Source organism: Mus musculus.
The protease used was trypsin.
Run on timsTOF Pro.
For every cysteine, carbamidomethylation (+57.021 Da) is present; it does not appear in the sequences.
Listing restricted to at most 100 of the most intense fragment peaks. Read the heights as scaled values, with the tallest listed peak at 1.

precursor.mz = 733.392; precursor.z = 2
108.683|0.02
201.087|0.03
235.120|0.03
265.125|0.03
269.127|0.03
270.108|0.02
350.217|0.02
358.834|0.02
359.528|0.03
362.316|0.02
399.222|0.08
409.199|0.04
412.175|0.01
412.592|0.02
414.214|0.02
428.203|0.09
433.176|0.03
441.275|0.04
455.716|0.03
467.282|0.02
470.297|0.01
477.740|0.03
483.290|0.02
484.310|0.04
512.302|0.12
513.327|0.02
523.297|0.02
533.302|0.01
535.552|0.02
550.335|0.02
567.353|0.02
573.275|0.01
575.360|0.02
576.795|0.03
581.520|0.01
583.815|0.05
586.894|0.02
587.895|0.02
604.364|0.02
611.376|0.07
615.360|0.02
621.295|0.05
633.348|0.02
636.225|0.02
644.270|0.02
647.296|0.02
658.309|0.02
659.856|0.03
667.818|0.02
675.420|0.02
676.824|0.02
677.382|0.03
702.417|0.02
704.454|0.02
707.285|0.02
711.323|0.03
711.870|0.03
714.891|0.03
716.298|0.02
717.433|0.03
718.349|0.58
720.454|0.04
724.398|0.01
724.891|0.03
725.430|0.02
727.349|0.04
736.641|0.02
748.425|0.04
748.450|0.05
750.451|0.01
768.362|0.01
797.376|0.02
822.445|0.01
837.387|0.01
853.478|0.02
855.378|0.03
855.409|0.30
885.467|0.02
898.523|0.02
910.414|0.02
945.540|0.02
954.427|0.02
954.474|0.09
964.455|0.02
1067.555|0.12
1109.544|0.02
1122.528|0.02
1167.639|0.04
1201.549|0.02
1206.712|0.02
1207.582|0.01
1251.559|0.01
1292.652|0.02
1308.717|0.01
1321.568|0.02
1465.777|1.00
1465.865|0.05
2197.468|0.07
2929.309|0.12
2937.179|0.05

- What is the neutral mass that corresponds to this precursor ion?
  Applying (m/z − 1.00728) × 2 yields 1464.769 Da.

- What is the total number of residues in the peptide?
  Residue count: 15.

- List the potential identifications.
  AEVVLVHPGGGSTSR
Conf.: high

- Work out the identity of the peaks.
  201.087 (b2); 350.217 (internal LVH); 399.222 (b4); 428.203 (y9 2+); 477.740 (y10 2+); 484.310 (a5); 512.302 (b5); 583.815 (y12 2+); 611.376 (b6); 621.295 (y7); 633.348 (y13 2+); 718.349 (y8); 724.398 (parent-H2O 2+); 724.891 (parent-NH3 2+); 748.425 (b7); 837.387 (y9-H2O); 855.409 (y9); 954.474 (y10); 1067.555 (y11); 1465.777 (parent)

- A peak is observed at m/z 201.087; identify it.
  m/z 201.087 corresponds to b2, i.e. the first 2 residues (AE), charge 1+.

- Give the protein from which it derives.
  Dolichyl-diphosphooligosaccharide--protein glycosyltransferase subunit 1 (Rpn1, Q91YQ5), residues 52 to 66.